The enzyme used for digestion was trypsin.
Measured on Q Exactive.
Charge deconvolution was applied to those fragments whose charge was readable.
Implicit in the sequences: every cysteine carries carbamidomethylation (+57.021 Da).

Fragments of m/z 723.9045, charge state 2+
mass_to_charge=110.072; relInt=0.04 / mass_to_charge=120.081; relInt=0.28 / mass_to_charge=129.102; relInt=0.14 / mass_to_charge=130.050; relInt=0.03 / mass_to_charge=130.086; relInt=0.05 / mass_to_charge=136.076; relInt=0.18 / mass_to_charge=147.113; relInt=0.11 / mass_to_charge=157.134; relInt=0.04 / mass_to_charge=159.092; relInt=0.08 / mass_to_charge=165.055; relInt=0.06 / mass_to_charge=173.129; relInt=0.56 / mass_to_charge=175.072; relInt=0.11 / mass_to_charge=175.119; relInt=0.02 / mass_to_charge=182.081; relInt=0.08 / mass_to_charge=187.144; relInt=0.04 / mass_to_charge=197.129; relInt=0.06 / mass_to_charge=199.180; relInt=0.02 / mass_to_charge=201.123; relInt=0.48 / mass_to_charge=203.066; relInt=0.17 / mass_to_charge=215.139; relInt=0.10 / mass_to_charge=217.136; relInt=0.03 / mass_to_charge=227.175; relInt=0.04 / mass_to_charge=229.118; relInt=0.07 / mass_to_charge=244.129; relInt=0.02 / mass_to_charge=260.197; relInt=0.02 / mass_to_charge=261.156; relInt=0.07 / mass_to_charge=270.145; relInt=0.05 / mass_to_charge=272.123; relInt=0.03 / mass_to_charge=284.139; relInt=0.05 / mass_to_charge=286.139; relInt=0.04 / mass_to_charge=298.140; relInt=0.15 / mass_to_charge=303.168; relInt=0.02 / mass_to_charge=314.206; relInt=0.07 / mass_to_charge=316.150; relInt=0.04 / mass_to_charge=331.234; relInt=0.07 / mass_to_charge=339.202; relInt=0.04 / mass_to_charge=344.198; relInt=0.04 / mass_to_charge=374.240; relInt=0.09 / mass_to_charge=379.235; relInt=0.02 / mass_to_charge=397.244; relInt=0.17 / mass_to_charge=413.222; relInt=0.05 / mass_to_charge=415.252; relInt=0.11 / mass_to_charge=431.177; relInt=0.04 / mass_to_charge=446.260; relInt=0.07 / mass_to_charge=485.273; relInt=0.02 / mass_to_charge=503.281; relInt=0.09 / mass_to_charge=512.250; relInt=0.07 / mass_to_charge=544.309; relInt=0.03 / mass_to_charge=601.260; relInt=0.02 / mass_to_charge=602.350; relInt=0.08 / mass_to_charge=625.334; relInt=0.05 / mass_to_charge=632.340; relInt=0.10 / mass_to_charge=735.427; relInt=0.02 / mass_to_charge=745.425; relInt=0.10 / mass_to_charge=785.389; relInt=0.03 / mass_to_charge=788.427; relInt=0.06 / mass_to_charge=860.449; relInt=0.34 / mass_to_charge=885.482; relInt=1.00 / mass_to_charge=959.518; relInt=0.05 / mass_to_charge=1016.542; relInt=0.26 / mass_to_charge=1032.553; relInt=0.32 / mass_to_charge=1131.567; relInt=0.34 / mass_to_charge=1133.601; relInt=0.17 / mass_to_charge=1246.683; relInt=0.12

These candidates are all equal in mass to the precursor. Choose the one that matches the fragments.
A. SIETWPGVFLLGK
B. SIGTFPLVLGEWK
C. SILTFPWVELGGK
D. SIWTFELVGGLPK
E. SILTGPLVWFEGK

Choice C (SILTFPWVELGGK). For the b and y ions, the match counts are 3 for A, 4 for B, 13 for C, 3 for D and 7 for E.

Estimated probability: 99%
Explained peaks:
120.081 imm(F)
129.102 y1-H2O
130.086 y1-NH3
147.113 y1
159.092 imm(W)
173.129 a2
187.144 int LT-CO
197.129 int LT-H2O
199.180 int IL-CO
201.123 b2
215.139 int LT
227.175 int IL
229.118 int VE
244.129 y3-NH3
261.156 y3
284.139 int PW
314.206 b3
374.240 y4
397.244 b4-H2O
415.252 b4
485.273 y5-H2O
503.281 y5
512.250 int PWVE
544.309 b5-H2O
602.350 y6
625.334 int PWVEL
788.427 y7
885.482 y8
1032.553 y9
1133.601 y10
1246.683 y11